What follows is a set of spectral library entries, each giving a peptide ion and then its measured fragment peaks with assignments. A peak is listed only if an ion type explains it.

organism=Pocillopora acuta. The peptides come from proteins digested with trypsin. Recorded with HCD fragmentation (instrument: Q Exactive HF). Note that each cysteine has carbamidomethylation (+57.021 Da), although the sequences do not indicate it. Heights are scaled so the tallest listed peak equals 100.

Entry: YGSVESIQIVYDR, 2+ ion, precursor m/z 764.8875
136.076	100	immonium Y
175.119	65	y1
221.092	21	b2
290.114	23	b3-H2O
308.127	24	b3
453.209	20	y3
552.281	27	y4
665.365	22	y5
793.421	39	y6
906.516	20	y7
993.537	52	y8
1122.580	57	y9
ID confidence: 99%

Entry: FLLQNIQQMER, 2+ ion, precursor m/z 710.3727
101.071	14	immonium Q
102.055	13	immonium E
120.081	100	immonium F
175.119	31	y1
233.165	52	a2
261.159	49	b2
563.256	7	y4
691.319	14	y5
804.398	11	y6
918.442	21	y7
1046.506	18	y8
1159.581	17	y9
ID confidence: 99%

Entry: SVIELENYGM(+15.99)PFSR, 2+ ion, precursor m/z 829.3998
120.081	60	immonium F
136.076	63	immonium Y
159.113	47	a2
175.119	100	y1
187.108	69	b2
262.151	21	y2
300.192	41	b3
411.224	21	b4-H2O
429.235	40	b4
506.273	90	y4
646.332	38	y6-CH4SO
653.309	13	y5
710.330	61	y6
809.393	25	y7-CH4SO
873.392	23	y7
923.436	47	y8-CH4SO
987.435	40	y8
1052.481	58	y9-CH4SO
1116.476	42	y9
1165.565	38	y10-CH4SO
1229.563	24	y10
1294.605	25	y11-CH4SO
1358.604	17	y11
ID confidence: 99%

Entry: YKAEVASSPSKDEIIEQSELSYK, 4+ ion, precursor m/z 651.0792
201.124	46	int(LS)
215.139	25	int(EI-CO)
217.082	22	int(SE)
243.134	26	int(EI)
292.164	35	b2
310.176	24	y2
397.208	57	y3
510.293	43	y4
557.257	19	int(PSKDE)
591.308	33	b5
632.308	31	b12^2
639.345	30	y5
662.345	26	b6
670.339	47	int(PSKDEI)
696.835	76	b13^2
726.364	100	y6
731.378	28	b7-H2O
732.370	24	b7-NH3
744.365	18	b14-H2O^2
749.371	22	b7
753.377	87	b14^2
809.915	25	b15^2
818.390	19	b8-H2O
836.423	50	b8
837.405	67	y7-NH3
854.427	78	y7
874.429	24	b16^2
883.437	23	y15^2
916.435	25	b9-NH3
965.458	36	y8-H2O
983.471	89	y8
1096.540	21	y9
ID confidence: 99%

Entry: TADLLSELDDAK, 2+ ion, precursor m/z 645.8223
102.055	25	immonium E
129.102	100	y1-H2O
130.087	20	y1-NH3
145.097	41	a2
147.113	46	y1
173.092	33	b2
200.139	16	y2-H2O
201.123	50	y2-NH3
288.119	59	b3
561.293	15	y5
777.361	53	y7
890.438	40	y8
1118.559	16	y10
ID confidence: 99%

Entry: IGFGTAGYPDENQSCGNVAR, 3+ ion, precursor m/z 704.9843
171.113	4	b2
175.119	16	y1
185.091	5	int(PD-CO)
213.087	20	int(PD)
243.109	5	int(NQ)
246.156	18	y2
292.128	4	int(AGY)
342.130	14	int(PDE)
345.223	8	y3
437.202	7	y8-H2O^2
456.173	17	int(PDEN)
458.242	4	b5-H2O
459.267	7	y4
516.289	47	y5
529.278	6	b6-H2O
584.231	15	int(PDENQ)
586.303	8	b7-H2O
664.786	7	y12-H2O^2
665.278	23	y12-NH3^2
671.267	4	int(PDENQS)
673.790	23	y12^2
676.319	60	y6
739.376	9	a8
746.327	5	y7-NH3
749.362	24	b8-H2O
763.351	100	y7
767.373	13	b8
873.401	4	y8-H2O
874.384	14	y8-NH3
891.410	19	y8
988.432	7	y9-NH3
1005.450	13	y9
1117.477	8	y10-NH3
1134.500	6	y10
1232.497	5	y11-NH3
1249.524	7	y11
1329.557	8	y12-NH3
1346.581	8	y12
ID confidence: 99%